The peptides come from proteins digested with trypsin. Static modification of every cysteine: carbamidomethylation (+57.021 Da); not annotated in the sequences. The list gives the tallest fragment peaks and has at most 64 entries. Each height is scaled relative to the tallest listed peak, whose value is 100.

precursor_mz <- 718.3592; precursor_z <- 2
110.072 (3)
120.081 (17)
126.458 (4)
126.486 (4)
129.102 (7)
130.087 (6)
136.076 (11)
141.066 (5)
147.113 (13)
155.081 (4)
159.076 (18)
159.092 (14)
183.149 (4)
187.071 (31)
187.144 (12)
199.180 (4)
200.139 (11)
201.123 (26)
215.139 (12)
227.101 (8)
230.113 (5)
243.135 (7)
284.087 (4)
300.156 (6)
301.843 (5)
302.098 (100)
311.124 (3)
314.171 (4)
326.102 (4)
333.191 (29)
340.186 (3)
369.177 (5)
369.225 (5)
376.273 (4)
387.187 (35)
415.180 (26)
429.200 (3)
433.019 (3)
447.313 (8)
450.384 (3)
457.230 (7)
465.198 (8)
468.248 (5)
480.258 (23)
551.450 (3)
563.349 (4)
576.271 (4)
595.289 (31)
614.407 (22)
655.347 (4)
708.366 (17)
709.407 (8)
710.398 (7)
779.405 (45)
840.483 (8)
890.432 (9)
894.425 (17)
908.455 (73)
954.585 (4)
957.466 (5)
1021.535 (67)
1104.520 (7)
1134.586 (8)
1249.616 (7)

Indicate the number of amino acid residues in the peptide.
Residues: 12.

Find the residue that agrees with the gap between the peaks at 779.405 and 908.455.
Measured gap 129.050 versus residue mass 129.043: a match to glutamate (E).

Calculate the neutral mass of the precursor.
In daltons, 1434.704, from (m/z − 1.00728) × 2.

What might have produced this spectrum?
GEDIIEAIDFWK (99%)

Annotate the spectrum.
120.081 is immonium F | 129.102 is y1-H2O | 130.087 is y1-NH3 | 147.113 is y1 | 159.076 is a2 | 159.092 is immonium W | 187.071 is b2 | 215.139 is int(IE-CO) | 243.135 is int(IE) | 284.087 is b3-H2O | 300.156 is int(AID) | 302.098 is b3 | 314.171 is int(IEA) | 333.191 is y2 | 387.187 is a4 | 415.180 is b4 | 429.200 is int(EAID) | 480.258 is y3 | 595.289 is y4 | 708.366 is y5 | 779.405 is y6 | 890.432 is y7-H2O | 908.455 is y7 | 1021.535 is y8

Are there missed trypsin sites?
None.

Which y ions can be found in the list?
y1, y2, y3, y4, y5, y6, y7 and y8.